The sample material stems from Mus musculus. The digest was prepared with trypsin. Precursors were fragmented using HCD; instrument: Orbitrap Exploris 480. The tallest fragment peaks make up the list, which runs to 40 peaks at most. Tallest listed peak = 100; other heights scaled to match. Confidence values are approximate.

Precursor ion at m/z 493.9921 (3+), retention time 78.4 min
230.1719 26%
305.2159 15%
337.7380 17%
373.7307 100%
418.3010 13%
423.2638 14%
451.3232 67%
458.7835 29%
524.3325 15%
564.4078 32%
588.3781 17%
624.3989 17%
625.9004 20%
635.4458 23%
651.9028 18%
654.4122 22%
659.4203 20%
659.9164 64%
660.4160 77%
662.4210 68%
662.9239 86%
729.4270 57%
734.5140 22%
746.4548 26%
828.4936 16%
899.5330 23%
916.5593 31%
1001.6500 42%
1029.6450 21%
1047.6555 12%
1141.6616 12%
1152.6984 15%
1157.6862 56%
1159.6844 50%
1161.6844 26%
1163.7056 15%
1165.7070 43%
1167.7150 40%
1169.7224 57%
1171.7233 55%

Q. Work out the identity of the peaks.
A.
mz,ion
451.3232,y1
564.4078,y2
635.4458,y3
734.5140,y4
418.3010,b1
746.4548,b4
373.7307,b4^2
423.2638,b5^2
916.5593,b6
458.7835,b6^2
1029.6450,b7
729.4270,b4-17
828.4936,b5-17
899.5330,b6-17
1001.6500,a7
305.2159,tag ion

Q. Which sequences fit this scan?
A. [+304.2071]-LRGDVAIK[+304.2071] - 95%

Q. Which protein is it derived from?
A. Arfaptin-2 (Arfip2, Q8K221), residues 275 to 282.

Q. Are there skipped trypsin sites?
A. The sequence shows 1: after R2.

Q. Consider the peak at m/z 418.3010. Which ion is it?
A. m/z 418.3010 is identified as b1, representing the first residue (L), charge 1+.